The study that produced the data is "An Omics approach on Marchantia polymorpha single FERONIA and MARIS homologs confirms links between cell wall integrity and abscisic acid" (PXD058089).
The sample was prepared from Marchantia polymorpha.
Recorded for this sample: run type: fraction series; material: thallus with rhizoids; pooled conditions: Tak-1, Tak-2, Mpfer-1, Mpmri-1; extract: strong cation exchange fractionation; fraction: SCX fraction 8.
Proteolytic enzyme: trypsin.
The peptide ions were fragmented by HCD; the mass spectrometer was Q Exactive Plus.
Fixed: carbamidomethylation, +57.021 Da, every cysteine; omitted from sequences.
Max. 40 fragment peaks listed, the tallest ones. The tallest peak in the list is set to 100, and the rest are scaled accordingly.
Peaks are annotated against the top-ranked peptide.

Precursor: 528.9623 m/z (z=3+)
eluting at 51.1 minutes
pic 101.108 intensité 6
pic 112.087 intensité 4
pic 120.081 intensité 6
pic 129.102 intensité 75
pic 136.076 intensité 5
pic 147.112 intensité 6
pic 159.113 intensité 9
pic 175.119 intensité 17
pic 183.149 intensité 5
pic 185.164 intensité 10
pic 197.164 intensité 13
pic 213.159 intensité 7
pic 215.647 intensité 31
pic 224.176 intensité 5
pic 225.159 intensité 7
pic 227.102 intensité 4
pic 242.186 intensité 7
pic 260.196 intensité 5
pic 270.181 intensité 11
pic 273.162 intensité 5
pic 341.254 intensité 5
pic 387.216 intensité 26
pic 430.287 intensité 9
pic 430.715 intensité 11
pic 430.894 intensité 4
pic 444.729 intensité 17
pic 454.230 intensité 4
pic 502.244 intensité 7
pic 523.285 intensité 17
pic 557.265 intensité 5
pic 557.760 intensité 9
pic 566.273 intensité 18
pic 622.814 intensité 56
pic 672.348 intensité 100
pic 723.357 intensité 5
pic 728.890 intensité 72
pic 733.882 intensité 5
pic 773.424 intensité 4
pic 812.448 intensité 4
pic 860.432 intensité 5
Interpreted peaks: 175.119 (y1 +R), 430.287 (y3 +VR), 215.647 (y3^2), 273.162 (y4^2 +D), 773.424 (y6 +VE), 387.216 (y6^2), 444.729 (y7^2 +D), 502.244 (y8^2 +D), 566.273 (y9^2 +Q), 622.814 (y10^2 +L), 672.348 (y11^2 +V), 728.890 (y12^2 +L), 242.186 (b2 +KL), 341.254 (b3 +V), 812.448 (b7), 557.265 (y9-H2O^2), 557.760 (y9-NH3^2), 224.176 (b2-H2O), 225.159 (b2-NH3), 101.108 (a1), 523.285 (precursor-NH3^3), 185.164 (internal-LV-CO), 213.159 (internal-LV), 112.087 (imm R-NH3)
Likeliest peptide: KLVLQDDVEDVRR
Certainty: 99%
Molecular formula: C67H117N21O23; Precursor mass error: +1.2 ppm; Matched intensity: 72%; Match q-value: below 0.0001; From protein: non-specific serine/threonine protein kinase (AXG93_725s1170, A0A176WDV6); Location: 68-80; Taxon: Marchantia polymorpha; Order taken from the database: V8-E9, V11-R12